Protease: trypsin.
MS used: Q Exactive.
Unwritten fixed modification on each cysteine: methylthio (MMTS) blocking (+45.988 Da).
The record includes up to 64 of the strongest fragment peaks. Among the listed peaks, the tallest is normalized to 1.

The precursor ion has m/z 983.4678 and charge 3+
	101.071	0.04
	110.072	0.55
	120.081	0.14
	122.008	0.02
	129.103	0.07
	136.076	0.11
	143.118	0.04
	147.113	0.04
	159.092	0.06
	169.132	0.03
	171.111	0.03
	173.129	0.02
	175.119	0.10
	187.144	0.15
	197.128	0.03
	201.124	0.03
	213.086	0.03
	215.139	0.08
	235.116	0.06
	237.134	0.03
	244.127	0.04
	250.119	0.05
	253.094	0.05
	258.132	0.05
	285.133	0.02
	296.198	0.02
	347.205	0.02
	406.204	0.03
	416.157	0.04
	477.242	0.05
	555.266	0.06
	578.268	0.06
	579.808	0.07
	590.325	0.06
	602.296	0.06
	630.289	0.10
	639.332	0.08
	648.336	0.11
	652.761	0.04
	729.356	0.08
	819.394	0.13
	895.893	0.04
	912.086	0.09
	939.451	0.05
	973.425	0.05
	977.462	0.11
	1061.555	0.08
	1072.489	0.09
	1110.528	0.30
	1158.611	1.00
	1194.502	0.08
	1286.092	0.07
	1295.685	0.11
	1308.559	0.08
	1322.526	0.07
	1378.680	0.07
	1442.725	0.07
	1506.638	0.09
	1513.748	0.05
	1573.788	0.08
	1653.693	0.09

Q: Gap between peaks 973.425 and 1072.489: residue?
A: The gap amounts to 99.064; the matching residue is valine (V) at residue mass 99.068.

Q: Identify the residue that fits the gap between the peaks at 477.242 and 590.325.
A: gap=113.083; residue=leucine or isoleucine (L/I); residue mass=113.084

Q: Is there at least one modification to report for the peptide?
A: No modifications to list.

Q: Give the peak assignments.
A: 1158.611 is y11; 110.072 is imm H; 1110.528 is y20^2+; 187.144 is a2; 120.081 is imm F; 136.076 is imm Y; 977.462 is precursor-H2O^3+; 1295.685 is y12; 648.336 is y12^2+; 175.119 is y1; 630.289 is b5; 1506.638 is b13; 1072.489 is b9; 912.086 is y24^3+; 1061.555 is y10; 215.139 is b2; 639.332 is y12-H2O^2+; 729.356 is b6; 1442.725 is y13; 579.808 is y11^2+; 1286.092 is y23^2+; 1322.526 is b11; 602.296 is a5; 590.325 is y6; 578.268 is b10-H2O^2+; 973.425 is b8; 253.094 is internal DH; 477.242 is y5; 895.893 is b15^2+; 101.071 is imm Q; 416.157 is internal YDH; 652.761 is b11-H2O^2+; 237.134 is internal HV; 406.204 is y4; 201.124 is internal VT; 197.128 is b2-H2O; 173.129 is internal VT-CO; 285.133 is internal FH

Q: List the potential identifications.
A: TLYDHVDEVTCLAFHPTEQILASGSR - firm, 99%